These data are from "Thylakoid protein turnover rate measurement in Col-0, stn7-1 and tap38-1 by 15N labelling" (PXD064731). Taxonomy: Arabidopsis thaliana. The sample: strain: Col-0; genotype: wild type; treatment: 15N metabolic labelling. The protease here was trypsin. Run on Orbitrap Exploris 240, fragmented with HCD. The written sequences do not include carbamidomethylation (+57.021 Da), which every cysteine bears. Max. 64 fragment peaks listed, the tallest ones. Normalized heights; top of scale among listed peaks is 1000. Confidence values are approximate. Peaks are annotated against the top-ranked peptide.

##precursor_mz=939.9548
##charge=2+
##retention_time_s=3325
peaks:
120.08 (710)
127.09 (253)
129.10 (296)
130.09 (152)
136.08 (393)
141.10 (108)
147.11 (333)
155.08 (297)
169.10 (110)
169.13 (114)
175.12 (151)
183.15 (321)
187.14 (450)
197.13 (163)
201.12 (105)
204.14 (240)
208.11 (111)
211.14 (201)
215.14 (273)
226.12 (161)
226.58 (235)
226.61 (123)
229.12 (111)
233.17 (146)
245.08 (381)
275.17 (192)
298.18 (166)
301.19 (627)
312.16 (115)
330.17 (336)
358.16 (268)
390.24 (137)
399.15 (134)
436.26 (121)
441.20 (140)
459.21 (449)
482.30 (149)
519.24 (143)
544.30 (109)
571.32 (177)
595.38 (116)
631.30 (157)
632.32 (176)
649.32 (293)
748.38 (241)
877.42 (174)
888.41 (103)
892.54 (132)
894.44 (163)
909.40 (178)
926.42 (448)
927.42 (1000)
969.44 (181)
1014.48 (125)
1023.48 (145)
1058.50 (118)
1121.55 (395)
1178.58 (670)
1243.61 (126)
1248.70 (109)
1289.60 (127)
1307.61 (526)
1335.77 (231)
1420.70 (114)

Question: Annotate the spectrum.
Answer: 147.11 [y1 +K]; 390.24 [y4 +GSV]; 649.32 [y7 +GSD]; 748.38 [y8 +V]; 877.42 [y9 +E]; 1121.55 [y11 +PF]; 1178.58 [y12 +G]; 1307.61 [y13 +E]; 1420.70 [y14 +I]; 215.14 [b2 +TL]; 330.17 [b3 +D]; 459.21 [b4 +E]; 129.10 [y1-H2O]; 130.09 [y1-NH3]; 631.30 [y7-H2O]; 1289.60 [y13-H2O]; 197.13 [b2-H2O]; 312.16 [b3-H2O]; 441.20 [b4-H2O]; 187.14 [a2]; 358.16 [int. LDE]; 120.08 [Imm-F]

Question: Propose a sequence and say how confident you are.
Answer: TLDEIEGPFEVGSDGSVK
Confidence: 99%